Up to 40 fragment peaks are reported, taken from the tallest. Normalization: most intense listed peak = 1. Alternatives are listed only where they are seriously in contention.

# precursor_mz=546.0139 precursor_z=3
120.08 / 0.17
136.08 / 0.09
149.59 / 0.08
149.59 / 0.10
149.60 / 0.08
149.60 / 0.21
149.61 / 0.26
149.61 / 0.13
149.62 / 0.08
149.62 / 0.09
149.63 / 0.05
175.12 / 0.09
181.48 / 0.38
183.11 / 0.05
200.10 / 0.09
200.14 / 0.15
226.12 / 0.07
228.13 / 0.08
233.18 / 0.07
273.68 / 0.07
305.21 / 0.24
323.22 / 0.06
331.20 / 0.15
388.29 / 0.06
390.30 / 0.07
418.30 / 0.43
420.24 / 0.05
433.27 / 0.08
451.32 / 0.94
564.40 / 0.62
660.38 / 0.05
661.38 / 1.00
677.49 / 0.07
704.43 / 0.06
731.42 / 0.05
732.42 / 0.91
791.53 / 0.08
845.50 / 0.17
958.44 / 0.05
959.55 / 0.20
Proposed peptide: [TMTpro]-LQDAINILK[TMTpro]
Certainty: 99%
Lower-ranked matches: none found
Modified residues: a TMTpro tag on the N-terminus and a TMTpro tag on K9
Calculated monoisotopic mass: 1635.0216 Da
Precursor error: -1.1 ppm
Explained intensity: 65%
Bond coverage: 7 of 8
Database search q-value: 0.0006
Stretches of unproven order: Q2-D3
Matched peaks:
- int(IN-CO), 200.14
- int(IN), 228.13
- intact tag, 305.21
- a1, 390.30
- b1, 418.30
- y1, 451.32
- y2, 564.40
- b3, 661.38
- y3, 677.49
- a4, 704.43
- b4, 732.42
- y4, 791.53
- b5, 845.50
- b6, 959.55

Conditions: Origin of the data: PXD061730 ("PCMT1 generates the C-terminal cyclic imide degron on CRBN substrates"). The study's record names Homo sapiens and Mus musculus. Proteins were cut into peptides with trypsin. The fragmentation method was HCD, and the measurements were made on Orbitrap Eclipse.